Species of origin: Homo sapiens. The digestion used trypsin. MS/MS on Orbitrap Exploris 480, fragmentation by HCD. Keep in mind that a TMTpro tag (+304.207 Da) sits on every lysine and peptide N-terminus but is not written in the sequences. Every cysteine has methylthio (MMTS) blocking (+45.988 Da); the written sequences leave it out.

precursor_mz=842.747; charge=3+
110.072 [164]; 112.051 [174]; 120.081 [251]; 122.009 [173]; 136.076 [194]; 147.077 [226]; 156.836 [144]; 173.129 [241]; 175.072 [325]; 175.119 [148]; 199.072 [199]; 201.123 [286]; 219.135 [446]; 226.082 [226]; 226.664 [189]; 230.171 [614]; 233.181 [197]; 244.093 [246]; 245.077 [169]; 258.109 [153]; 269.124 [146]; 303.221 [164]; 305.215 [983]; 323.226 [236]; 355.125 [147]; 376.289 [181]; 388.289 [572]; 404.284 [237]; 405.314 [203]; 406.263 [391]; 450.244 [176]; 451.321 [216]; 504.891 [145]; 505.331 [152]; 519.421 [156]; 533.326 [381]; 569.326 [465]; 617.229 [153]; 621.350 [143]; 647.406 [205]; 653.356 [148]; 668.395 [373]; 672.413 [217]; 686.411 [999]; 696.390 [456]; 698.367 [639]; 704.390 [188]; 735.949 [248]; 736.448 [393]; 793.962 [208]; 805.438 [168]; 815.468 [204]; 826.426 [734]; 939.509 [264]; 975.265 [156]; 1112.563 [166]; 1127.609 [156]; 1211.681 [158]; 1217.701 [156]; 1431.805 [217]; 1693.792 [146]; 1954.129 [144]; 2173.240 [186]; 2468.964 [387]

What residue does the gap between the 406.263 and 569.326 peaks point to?
The step is 163.063; tyrosine (Y) has residue mass 163.063 and matches it.

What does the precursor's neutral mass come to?
Mass (neutral) 2525.219 Da, computed as (m/z − 1.00728) × 3.

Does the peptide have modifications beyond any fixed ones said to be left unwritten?
No, none.

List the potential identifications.
TYEQIKVDENENCSSL (confidence 99%)

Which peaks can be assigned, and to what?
{"686.411": "b(6)++", "305.215": "intact tag", "826.426": "b(4)+", "698.367": "b(3)+", "569.326": "b(2)+", "219.135": "y(2)+", "736.448": "b(7)++ isotope", "406.263": "b(1)+", "201.123": "y(2)-H2O+", "939.509": "b(5)+", "735.949": "b(7)++", "647.406": "internal KVD", "136.076": "imm Y"}